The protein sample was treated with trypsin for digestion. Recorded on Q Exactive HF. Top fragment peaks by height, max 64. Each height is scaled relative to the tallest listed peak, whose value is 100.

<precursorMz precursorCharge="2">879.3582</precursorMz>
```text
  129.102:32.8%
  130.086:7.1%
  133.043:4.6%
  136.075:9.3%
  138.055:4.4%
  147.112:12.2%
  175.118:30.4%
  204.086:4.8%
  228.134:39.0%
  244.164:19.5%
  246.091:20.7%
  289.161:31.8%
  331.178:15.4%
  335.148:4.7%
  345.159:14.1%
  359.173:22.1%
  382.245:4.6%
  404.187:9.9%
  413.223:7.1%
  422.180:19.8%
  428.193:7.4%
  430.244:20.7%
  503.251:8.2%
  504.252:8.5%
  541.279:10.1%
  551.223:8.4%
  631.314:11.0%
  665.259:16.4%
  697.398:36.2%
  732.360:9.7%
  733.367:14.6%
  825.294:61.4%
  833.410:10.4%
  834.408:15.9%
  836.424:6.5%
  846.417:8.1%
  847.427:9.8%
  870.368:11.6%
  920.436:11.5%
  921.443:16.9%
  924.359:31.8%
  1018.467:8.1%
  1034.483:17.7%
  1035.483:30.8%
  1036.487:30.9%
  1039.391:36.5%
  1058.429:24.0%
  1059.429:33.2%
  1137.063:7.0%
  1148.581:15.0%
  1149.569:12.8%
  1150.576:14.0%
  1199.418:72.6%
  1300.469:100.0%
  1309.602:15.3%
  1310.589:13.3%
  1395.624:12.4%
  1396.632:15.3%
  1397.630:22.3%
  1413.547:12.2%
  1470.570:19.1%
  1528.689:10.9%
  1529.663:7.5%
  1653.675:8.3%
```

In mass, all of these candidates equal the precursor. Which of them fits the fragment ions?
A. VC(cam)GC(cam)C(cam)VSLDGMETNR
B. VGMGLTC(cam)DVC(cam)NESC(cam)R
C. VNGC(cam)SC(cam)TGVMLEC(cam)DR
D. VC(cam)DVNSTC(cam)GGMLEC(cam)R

Candidate B.

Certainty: secure
Peak identities: 175.118 y1; 335.148 y2; 422.180 y3; 551.223 y4; 665.259 y5; 825.294 y6; 924.359 y7; 1039.391 y8; 1199.418 y9; 1300.469 y10; 1413.547 y11; 1470.570 y12; 345.159 b4; 541.279 b6-H2O; 129.102 a2; 246.091 int(GMG); 359.173 int(GMGL); 133.043 C(cam) immonium